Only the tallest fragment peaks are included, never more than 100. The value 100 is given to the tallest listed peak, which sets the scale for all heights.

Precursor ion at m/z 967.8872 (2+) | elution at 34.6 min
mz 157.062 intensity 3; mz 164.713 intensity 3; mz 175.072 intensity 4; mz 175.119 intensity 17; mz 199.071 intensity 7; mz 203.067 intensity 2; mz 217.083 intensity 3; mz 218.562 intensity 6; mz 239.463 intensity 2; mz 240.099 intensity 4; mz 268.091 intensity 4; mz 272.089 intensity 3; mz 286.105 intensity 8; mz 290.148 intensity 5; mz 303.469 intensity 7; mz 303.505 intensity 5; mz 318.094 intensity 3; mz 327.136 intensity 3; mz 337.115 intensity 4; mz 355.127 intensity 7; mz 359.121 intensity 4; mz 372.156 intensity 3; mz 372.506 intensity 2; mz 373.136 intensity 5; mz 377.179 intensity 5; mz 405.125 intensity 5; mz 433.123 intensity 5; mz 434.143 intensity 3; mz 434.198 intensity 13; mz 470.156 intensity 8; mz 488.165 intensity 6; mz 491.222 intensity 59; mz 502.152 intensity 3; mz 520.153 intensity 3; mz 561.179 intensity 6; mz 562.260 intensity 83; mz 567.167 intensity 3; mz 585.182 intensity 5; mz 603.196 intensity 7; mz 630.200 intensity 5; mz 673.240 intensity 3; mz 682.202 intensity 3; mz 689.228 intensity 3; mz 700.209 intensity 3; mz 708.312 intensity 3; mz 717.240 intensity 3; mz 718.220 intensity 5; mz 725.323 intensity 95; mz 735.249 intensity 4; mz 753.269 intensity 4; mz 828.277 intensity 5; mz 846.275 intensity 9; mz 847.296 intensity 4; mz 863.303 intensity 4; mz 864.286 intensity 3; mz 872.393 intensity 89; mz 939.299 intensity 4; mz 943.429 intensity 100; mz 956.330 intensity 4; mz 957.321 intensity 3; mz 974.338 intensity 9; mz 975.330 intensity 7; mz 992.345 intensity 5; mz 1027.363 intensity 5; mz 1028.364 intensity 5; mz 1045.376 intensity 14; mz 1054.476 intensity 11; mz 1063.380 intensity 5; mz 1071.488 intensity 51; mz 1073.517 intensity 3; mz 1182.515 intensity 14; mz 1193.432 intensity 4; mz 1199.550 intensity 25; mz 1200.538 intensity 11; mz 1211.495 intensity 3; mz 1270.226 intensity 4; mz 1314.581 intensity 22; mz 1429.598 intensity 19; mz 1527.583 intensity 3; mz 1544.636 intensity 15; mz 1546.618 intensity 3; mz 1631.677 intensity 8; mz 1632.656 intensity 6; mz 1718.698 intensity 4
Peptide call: ESSSDDDQQAFYAGGSDR
Assignment confidence: 99%
Elemental formula: C77H111N23O36
Calculated mass: 1933.7562 Da
Precursor mass error: +1.9 ppm
Explained intensity: 81%
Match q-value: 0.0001
From protein: GH01724p (p47, Q7K3Z3)
Position in protein: 116-133
Species: Drosophila melanogaster
Assignments: [(175.119, "y1 +R"), (290.148, "y2 +D"), (377.179, "y3 +S"), (434.198, "y4 +G"), (491.222, "y5 +G"), (562.260, "y6 +A"), (725.323, "y7 +Y"), (872.393, "y8 +F"), (943.429, "y9 +A"), (1071.488, "y10 +Q"), (1199.550, "y11 +Q"), (1314.581, "y12 +D"), (1429.598, "y13 +D"), (1544.636, "y14 +D"), (1631.677, "y15 +S"), (1718.698, "y16 +S"), (217.083, "b2 +ES"), (864.286, "b8"), (992.345, "b9 +Q"), (1063.380, "b10 +A"), (1054.476, "y10-NH3"), (1182.515, "y11-NH3"), (1527.583, "y14-NH3"), (199.071, "b2-H2O"), (286.105, "b3-H2O"), (373.136, "b4-H2O"), (488.165, "b5-H2O"), (603.196, "b6-H2O"), (718.220, "b7-H2O"), (846.275, "b8-H2O"), (974.338, "b9-H2O"), (975.330, "b9-NH3"), (1045.376, "b10-H2O"), (1193.432, "b11-NH3"), (157.062, "int SS-H2O"), (175.072, "int SS"), (203.067, "int SD"), (318.094, "int SDD"), (359.121, "int DDQ"), (405.125, "int SSDD"), (433.123, "int SDDD")]

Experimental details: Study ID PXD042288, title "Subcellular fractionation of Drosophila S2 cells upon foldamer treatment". This sample is of Drosophila melanogaster origin. Cells were separated with a subcellular protein fractionation kit with an adapted MNase step, then digested by iST with SP3. Peptides were run on nanoLC C18 with a 50-min gradient and DDA on a Q Exactive HF or Orbitrap Exploris 480. Recorded for this sample: material: cultured cells; medium: Schneider's Drosophila medium; time: 48 h. enzyme=trypsin. Fragmentation: HCD; instrument: Q Exactive HF.